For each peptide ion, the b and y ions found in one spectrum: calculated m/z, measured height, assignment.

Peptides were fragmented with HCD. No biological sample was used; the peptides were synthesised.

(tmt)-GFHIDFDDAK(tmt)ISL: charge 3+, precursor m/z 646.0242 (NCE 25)
#1 400.219  100% b5(2+)
#2 588.780  74% b8(2+)
#3 531.266  71% b7(2+)
#4 286.163  48% b3(2+)
#5 571.319  40% b3
#6 624.298  33% b9(2+)
#7 473.753  29% b6(2+)
#8 689.476  26% y4
#9 342.705  24% b4(2+)
#10 875.540  24% y6
#11 760.513  19% y5
#12 1252.662  19% y9
#13 990.567  17% y7
#14 1137.635  17% y8
#15 219.134  12% y2
#16 802.927  12% b10(2+)
#17 859.469  12% b11(2+)
#18 684.403  10% b4
#19 132.102  7% y1
#20 110.071  5% immonium H

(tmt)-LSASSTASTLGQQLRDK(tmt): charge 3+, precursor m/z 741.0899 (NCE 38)
#1 376.276  100% y1
#2 940.008  76% y16(2+)
#3 343.254  57% b1
#4 430.286  26% b2
#5 923.497  26% b16(2+)
#6 860.973  24% y14(2+)
#7 491.303  23% y2
#8 817.457  22% y13(2+)
#9 588.355  21% b4
#10 847.472  21% b7
#11 896.492  21% y15(2+)
#12 501.323  17% b3
#13 776.435  17% b6
#14 675.387  14% b5
#15 1073.626  14% y7
#16 773.941  13% y12(2+)
#17 934.504  13% b8
#18 687.899  10% y10(2+)
#19 723.417  10% y11(2+)
#20 1035.552  10% b9
#21 537.317  7% y7(2+)
#22 593.859  7% y8(2+)
#23 647.404  6% y3
#24 1374.790  6% y10
#25 644.383  5% y9(2+)
#26 865.984  5% b15(2+)

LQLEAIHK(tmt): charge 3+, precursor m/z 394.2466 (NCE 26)
#1 470.295  100% y6(2+)
#2 513.335  78% y2
#3 257.171  47% y2(2+)
#4 376.276  42% y1
#5 349.232  28% y4(2+)
#6 242.150  25% b2
#7 534.324  25% y7(2+)
#8 413.753  24% y5(2+)
#9 313.713  15% y3(2+)
#10 626.419  11% y3
#11 697.456  9% y4
#12 826.498  5% y5

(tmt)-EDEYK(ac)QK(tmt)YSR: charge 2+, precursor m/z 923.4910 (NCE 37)
#1 474.240  100% b2
#2 686.875  53% y8(2+)
#3 359.213  50% b1
#4 175.119  47% y1
#5 603.282  37% b3
#6 1372.742  36% y8
#7 936.451  27% b5
#8 836.435  24% b9(2+)
#9 1243.700  24% y7
#10 744.388  23% y9(2+)
#11 792.919  23% b8(2+)
#12 1064.510  21% b6
#13 766.346  20% b4
#14 622.353  19% y7(2+)
#15 711.387  18% b7(2+)
#16 262.151  17% y2
#17 782.472  15% y4
#18 425.214  14% y3
#19 1080.636  12% y6
#20 1671.863  12% b9
#21 910.531  11% y5
#22 1487.769  11% y9
#23 540.822  7% y6(2+)

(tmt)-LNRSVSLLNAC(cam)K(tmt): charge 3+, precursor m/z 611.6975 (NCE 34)
#1 613.875  100% b9(2+)
#2 536.306  80% y2
#3 607.344  73% y3
#4 721.386  73% y4
#5 556.853  67% b8(2+)
#6 500.311  60% b7(2+)
#7 376.276  53% y1
#8 443.769  33% b6(2+)
#9 649.393  27% b10(2+)
#10 834.471  20% y5
#11 268.657  13% y2(2+)
#12 307.203  13% b3(2+)
#13 350.719  13% b4(2+)
#14 999.615  13% b7
#15 343.254  7% b1
#16 729.408  7% b11(2+)
#17 745.919  7% y11(2+)
#18 1112.699  7% b8

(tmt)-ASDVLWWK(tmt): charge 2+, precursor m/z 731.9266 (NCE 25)
#1 503.266  100% b3
#2 376.276  84% y1
#3 960.587  84% y5
#4 715.419  50% b5
#5 748.434  45% y3
#6 901.498  43% b6
#7 562.355  41% y2
#8 861.518  35% y4
#9 602.335  33% b4
#10 1087.577  25% b7
#11 301.207  23% b1
#12 1162.646  17% y7
#13 1075.614  10% y6
#14 388.239  9% b2

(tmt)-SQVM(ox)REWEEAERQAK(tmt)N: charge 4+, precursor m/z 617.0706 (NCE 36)
#1 523.301  100% y7(2+)
#2 587.823  100% y8(2+)
#3 445.261  67% b2
#4 544.329  67% b3
#5 652.344  67% y9(2+)
#6 745.383  67% y10(2+)
#7 133.061  33% y1
#8 423.261  33% y5(2+)
#9 490.319  33% y2
#10 561.356  33% y3
#11 646.319  33% b8(2+)
#12 689.414  33% y4
#13 746.359  33% b10(2+)
#14 809.905  33% y11(2+)

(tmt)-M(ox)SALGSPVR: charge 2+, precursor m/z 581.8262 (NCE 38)
#1 175.119  100% y1
#2 699.415  39% y7
#3 786.447  35% y8
#4 515.294  18% y5
#5 792.412  18% b6
#6 371.240  13% y3
#7 377.206  10% b1
#8 628.378  9% y6
#9 648.359  6% b4
#10 705.380  6% b5
#11 458.272  5% y4
#12 535.275  5% b3
#13 464.238  4% b2
#14 988.534  3% b8
#15 274.187  1% y2

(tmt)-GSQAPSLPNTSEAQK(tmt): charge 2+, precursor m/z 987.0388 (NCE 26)
#1 573.319  100% b4
#2 1103.589  100% y8
#3 870.488  67% b7
#4 1400.758  67% y11

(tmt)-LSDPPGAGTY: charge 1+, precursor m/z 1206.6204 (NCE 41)
#1 545.313  100% b3
#2 343.254  35% b1
#3 430.286  29% b2
#4 565.262  15% y6
#5 662.314  12% y7
#6 182.081  3% y1
#7 642.366  3% b4
#8 796.440  1% b6

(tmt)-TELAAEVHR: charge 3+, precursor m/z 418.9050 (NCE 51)
#1 460.260  100% b2
#2 331.218  57% b1
#3 175.119  50% y1
#4 573.345  18% b3
#5 312.178  13% y2
#6 411.246  9% y3
#7 156.593  5% y2(2+)
#8 644.382  5% b4
#9 540.289  3% y4
#10 611.326  2% y5